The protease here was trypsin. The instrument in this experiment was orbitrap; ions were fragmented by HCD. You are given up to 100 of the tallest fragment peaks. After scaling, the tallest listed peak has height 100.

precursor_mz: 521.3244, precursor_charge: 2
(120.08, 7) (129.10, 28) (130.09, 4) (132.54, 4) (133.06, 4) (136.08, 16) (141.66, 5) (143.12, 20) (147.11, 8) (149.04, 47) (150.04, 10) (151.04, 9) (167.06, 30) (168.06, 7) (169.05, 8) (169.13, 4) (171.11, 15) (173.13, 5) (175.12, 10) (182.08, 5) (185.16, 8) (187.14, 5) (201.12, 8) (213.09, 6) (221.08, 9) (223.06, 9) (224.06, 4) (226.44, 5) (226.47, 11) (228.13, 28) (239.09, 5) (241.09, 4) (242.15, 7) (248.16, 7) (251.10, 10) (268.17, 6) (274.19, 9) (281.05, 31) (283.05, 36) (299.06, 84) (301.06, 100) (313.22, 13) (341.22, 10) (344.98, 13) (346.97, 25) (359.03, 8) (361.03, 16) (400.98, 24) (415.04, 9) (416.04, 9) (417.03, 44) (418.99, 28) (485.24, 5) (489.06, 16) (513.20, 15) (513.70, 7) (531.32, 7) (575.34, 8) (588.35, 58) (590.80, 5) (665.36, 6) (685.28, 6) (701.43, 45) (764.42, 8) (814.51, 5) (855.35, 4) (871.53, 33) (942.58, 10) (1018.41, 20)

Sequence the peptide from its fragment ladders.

Precursor m/z 521.3244 at 2+ works out to 1040.634 Da neutral mass.

y series read C-terminus first; origin at water plus a proton (19.018):
y1 175.12: +156.10 = R
y2 274.19: +99.07 = V
y ion 531.32: +257.13 = a gap that may be A + W, or E + K, or R + T (this step gives no order)
y ion 588.35: +57.03 = G
y ion 701.43: +113.08 = L/I
y ion 814.51: +113.08 = L/I
y ion 871.53: +57.02 = G
y ion 942.58: +71.05 = A
The whole peptide (MH+) lies 99.06 above the last y ion, matching V

Stepping through the b ions from the N-terminus, beginning from a proton (1.007):
b2 171.11: +170.10 = a gap that may be A + V, or G + L/I (this step gives no order)
b3 228.13: +57.02 = G
b4 341.22: +113.09 = L/I

Result: VAGLLG[gap 257.13]VR, incomplete where a mass is shown. Any L could be I.

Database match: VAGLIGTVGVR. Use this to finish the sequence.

257.13: TVG, 257.138 by calculation
Total: 1040.634 Da calculated, 1040.634 Da from the precursor.

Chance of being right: 0.99
Annotated peaks: 143.12: a2, 171.11: b2, 175.12: y1, 228.13: b3, 242.15: AGL internal, 274.19: y2, 313.22: a4, 341.22: b4, 531.32: y5, 588.35: y6, 701.43: y7, 814.51: y8, 871.53: y9, 942.58: y10